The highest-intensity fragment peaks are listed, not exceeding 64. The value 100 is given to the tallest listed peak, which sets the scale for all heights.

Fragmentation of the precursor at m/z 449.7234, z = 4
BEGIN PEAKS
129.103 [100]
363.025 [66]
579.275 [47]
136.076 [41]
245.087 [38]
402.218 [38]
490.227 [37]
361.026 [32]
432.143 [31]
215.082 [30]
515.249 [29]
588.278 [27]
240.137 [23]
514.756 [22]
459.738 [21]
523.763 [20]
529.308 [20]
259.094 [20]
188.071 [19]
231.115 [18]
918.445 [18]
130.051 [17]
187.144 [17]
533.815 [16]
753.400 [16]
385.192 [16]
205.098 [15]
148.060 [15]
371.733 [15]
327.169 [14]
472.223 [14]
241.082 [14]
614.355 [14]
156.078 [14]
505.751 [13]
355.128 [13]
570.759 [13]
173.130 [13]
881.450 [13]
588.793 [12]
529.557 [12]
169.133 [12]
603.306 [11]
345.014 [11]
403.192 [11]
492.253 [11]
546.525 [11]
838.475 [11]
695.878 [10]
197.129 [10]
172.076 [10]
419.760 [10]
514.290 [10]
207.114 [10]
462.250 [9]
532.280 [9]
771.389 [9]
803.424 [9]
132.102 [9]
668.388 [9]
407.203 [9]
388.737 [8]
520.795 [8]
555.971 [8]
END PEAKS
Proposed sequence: EKYSLEQDIREKEE
Match confidence: 90%
Lower-ranked matches: -
Mods: none
Theoretical neutral mass: 1794.8636 Da
Intensity explained: 34%
Cleavages seen: 5 of 13
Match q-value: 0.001
Neutral mass: 1794.864 Da
Order taken from the database: E1-L5, I9-E13
Interpreted peaks:
BEGIN PEAKS
129.103 [100] = ?
363.025 [66] = ?
579.275 [47] = y9-H2O++
136.076 [41] = imm(Y)
245.087 [38] = ?
402.218 [38] = y6++
490.227 [37] = b4-H2O
361.026 [32] = ?
432.143 [31] = ?
215.082 [30] = ?
515.249 [29] = y8-NH3++
588.278 [27] = y9++
240.137 [23] = b2-H2O
514.756 [22] = y8-H2O++
459.738 [21] = y7++
523.763 [20] = y8++
529.308 [20] = ?
259.094 [20] = y2-H2O
188.071 [19] = ?
231.115 [18] = ?
918.445 [18] = y7
130.051 [17] = y1-H2O
187.144 [17] = ?
533.815 [16] = ?
753.400 [16] = ?
385.192 [16] = ?
205.098 [15] = ?
148.060 [15] = y1
371.733 [15] = ?
327.169 [14] = ?
472.223 [14] = ?
241.082 [14] = ?
614.355 [14] = ?
156.078 [14] = ?
505.751 [13] = ?
355.128 [13] = ?
570.759 [13] = ?
173.130 [13] = ?
881.450 [13] = ?
588.793 [12] = ?
529.557 [12] = ?
169.133 [12] = ?
603.306 [11] = b5-H2O
345.014 [11] = ?
403.192 [11] = b3-H2O
492.253 [11] = ?
546.525 [11] = ?
838.475 [11] = ?
695.878 [10] = ?
197.129 [10] = ?
172.076 [10] = ?
419.760 [10] = ?
514.290 [10] = ?
207.114 [10] = ?
462.250 [9] = ?
532.280 [9] = ?
771.389 [9] = ?
803.424 [9] = y6
132.102 [9] = ?
668.388 [9] = ?
407.203 [9] = ?
388.737 [8] = ?
520.795 [8] = ?
555.971 [8] = ?
END PEAKS

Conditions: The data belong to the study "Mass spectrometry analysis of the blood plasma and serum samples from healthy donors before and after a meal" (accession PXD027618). The origin of the sample is Homo sapiens. Conditions of this sample: material: blood serum; clinical group: healthy; extract: endogenous peptides (below 10 kDa ultrafiltrate, C18 desalted). A protease was not used on the sample before the peptides were measured. These spectra were measured on Q Exactive HF.